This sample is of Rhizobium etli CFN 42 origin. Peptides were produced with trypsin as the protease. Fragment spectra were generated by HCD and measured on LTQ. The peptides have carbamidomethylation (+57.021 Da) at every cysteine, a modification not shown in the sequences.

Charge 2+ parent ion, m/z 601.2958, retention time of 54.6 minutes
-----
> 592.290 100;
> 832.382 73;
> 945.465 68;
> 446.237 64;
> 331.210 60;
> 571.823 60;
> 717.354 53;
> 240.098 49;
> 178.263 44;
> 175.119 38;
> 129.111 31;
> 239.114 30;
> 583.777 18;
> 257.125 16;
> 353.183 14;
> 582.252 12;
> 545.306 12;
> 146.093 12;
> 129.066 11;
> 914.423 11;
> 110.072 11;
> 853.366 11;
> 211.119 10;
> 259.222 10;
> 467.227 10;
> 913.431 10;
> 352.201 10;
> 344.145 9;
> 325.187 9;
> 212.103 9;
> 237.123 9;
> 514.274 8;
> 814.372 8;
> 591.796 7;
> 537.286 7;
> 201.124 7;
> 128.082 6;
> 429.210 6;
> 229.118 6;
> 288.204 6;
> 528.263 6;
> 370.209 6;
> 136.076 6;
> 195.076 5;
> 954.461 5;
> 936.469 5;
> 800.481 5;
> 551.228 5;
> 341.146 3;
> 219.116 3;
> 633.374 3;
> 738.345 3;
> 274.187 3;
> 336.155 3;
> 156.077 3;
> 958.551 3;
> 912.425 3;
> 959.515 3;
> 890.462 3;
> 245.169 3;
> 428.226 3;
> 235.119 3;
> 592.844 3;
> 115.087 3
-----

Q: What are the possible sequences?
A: QQLDDGVN[Deamidated]GVR (prob. 99%)

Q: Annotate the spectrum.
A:
ion	m/z
precursor-H2O^2	592.290
y8	832.382
y9	945.465
y4	446.237
y3	331.210
y7	717.354
b2-NH3	240.098
y1	175.119
b2-H2O	239.114
b2	257.125
b3-NH3	353.183
b5-H2O	582.252
y5	545.306
b8-H2O	853.366
b4-H2O	467.227
b3-H2O	352.201
internal LDD	344.145
y8-H2O	814.372
internal LD-CO	201.124
y4-NH3	429.210
internal LD	229.118
y10-H2O^2	528.263
b3	370.209
b7-H2O	738.345
y2	274.187
y4-H2O	428.226

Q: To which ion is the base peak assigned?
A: m/z 592.290, ion precursor-H2O^2, the whole peptide after loss of water.

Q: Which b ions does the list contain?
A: b2 and b3.